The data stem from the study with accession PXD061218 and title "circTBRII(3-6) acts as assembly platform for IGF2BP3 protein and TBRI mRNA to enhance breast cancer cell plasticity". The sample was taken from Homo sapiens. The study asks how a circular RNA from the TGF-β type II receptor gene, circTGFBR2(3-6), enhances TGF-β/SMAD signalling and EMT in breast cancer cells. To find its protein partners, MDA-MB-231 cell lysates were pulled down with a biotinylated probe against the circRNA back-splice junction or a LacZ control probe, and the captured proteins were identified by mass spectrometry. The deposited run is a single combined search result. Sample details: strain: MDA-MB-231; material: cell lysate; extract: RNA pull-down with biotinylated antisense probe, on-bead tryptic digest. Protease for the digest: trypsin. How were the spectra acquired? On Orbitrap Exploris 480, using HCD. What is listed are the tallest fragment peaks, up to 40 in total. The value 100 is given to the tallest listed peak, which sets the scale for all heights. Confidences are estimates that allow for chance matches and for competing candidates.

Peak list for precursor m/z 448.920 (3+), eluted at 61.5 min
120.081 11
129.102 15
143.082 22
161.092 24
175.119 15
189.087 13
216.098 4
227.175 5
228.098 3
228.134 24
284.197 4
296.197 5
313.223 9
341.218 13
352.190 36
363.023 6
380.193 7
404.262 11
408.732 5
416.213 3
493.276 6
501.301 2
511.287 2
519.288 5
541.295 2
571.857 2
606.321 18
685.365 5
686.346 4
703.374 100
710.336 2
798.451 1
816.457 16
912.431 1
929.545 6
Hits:
- STGGLLLPSDTKR [0.99]
Chemical formula: C57H101N17O20
Calculated monoisotopic mass: 1343.7409 Da
Explained intensity: 78%
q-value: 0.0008
Source protein: X-ray repair cross-complementing protein 6 (XRCC6, P12956)
Position in protein: 306-318
Peak identities:
120.081 11 none
129.102 15 none
143.082 22 none
161.092 24 a2
175.119 15 y1
189.087 13 b2
216.098 4 internal-TGG
227.175 5 internal-LL
228.098 3 b3-H2O
228.134 24 internal-GGL
284.197 4 internal-GLL
296.197 5 none
313.223 9 none
341.218 13 internal-GGLL
352.190 36 y6 2+
363.023 6 none
380.193 7 none
404.262 11 y3
408.732 5 y7 2+
416.213 3 b5
493.276 6 none
501.301 2 none
511.287 2 b6-H2O
519.288 5 y4
541.295 2 none
571.857 2 none
606.321 18 y5
685.365 5 y6-H2O
686.346 4 y6-NH3
703.374 100 y6
710.336 2 none
798.451 1 y7-H2O
816.457 16 y7
912.431 1 none
929.545 6 y8